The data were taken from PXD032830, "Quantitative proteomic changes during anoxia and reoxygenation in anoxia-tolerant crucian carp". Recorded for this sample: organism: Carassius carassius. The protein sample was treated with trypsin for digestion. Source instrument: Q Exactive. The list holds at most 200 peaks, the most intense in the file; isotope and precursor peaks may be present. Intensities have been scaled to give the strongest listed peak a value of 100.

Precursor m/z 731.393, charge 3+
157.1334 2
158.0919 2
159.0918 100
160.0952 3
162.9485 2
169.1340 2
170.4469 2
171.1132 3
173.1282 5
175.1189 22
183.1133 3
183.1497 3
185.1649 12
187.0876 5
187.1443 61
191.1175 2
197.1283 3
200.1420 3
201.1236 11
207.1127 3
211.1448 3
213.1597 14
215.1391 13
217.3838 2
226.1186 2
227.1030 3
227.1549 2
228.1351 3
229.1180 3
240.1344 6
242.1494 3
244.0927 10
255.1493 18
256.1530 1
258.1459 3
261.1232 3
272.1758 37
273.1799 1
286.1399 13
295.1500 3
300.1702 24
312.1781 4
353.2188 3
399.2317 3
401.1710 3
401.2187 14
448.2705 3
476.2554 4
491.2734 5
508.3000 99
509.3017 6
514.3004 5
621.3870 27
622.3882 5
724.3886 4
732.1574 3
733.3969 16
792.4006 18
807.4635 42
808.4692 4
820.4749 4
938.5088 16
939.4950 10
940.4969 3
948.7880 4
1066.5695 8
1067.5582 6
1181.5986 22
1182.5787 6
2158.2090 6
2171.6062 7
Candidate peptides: {"TLWLVLDGIDQMWLPVHR": "50%", "TLWIVLDGIDQMWLPVHR": "50%"}
Measured neutral mass: 2191.157 Da
Annotated peaks for the leading candidate: y1+ 175.1189 | y2+ 312.1781 | y4+ 508.3000 | y5+ 621.3870 | y6+ 807.4635 | y7+ 938.5088 | y8+ 1066.5695 | y9+ 1181.5986 | b2+ 215.1391 | b3+ 401.2187 | b4+ 514.3004 | y1-NH3+ 158.0919 | y2-NH3+ 295.1500 | y4-NH3+ 491.2734 | b2-H2O+ 197.1283 | a2+ 187.1443 | GI internal 171.1132 | LP-CO internal 183.1497 | LV-CO internal 185.1649 | LD-CO internal 201.1236 | LP internal 211.1448 | LV internal 213.1597 | LD internal 229.1180 | DQ internal 244.0927 | LW-CO internal 272.1758 | LDG internal 286.1399 | LW internal 300.1702 | immonium W 159.0918 | immonium W isotope 160.0952 | LW-CO internal isotope 273.1799 | y4+ isotope 509.3017 | y5+ isotope 622.3882 | y6+ isotope 808.4692